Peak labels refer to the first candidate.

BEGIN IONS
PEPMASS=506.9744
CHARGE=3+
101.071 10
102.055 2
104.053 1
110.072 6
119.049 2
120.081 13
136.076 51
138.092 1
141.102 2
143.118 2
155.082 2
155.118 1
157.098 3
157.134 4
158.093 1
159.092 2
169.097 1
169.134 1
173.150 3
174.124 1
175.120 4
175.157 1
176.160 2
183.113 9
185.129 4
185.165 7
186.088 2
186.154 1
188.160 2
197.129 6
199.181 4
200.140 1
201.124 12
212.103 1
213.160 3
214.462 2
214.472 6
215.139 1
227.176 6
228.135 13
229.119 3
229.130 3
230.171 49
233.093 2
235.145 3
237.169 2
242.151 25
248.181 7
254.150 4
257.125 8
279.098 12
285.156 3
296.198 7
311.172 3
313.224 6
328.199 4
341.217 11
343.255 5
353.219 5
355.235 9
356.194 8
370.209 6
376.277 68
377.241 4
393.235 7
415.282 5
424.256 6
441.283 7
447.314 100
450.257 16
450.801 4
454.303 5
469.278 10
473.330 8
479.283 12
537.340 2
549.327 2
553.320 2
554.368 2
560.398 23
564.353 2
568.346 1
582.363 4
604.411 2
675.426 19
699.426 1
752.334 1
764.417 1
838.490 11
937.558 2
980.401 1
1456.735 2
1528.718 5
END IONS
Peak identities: 101.071 -> a2 | 136.076 -> Imm-Y | 157.098 -> int. VG | 157.134 -> int. AL-CO | 185.129 -> int. AL | 185.165 -> int. LV-CO | 199.181 -> int. LL-CO | 200.140 -> a3 | 201.124 -> int. DI-CO | 213.160 -> int. LV | 227.176 -> int. LL | 228.135 -> b3 | 229.119 -> int. DI | 230.171 -> intact tag | 242.151 -> int. GAL | 279.098 -> int. YD | 285.156 -> b4 | 328.199 -> a5 | 341.217 -> int. VGAL | 355.235 -> int. GALL | 356.194 -> b5 | 376.277 -> y1 | 441.283 -> a6 | 447.314 -> y2 | 469.278 -> b6 | 554.368 -> a7 | 560.398 -> y3 | 564.353 -> b7-H2O | 582.363 -> b7 | 675.426 -> y4 | 838.490 -> y5 | 937.558 -> y6
Sequences that fit:
1. GAVGALLVYDIAK[TMT6plex] - 0.99
Mods: a TMT 6/10/11-plex tag on K13
Chemical formula: C68[13C]4H120N15[15N]O19
Matched intensity: 69%
Backbone bonds with an ion: 10 of 12
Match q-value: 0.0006

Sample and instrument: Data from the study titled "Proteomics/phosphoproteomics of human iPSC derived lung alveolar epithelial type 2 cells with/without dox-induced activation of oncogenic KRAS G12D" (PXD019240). organism=Homo sapiens. Conditions of this sample: strain: iPSC line with NKX2-1 GFP and SFTPC tdTomato reporters; material: iPSC-derived alveolar epithelial type 2 cells; genotype: doxycycline-inducible KRAS G12D in AAVS1; extract: whole proteome; tmt mix: doxycycline vs vehicle. Digestion was done with trypsin. Tandem mass spectra were obtained on Q Exactive HF-X. Processing: isotope clusters collapsed and converted to charge 1; other peaks left as measured.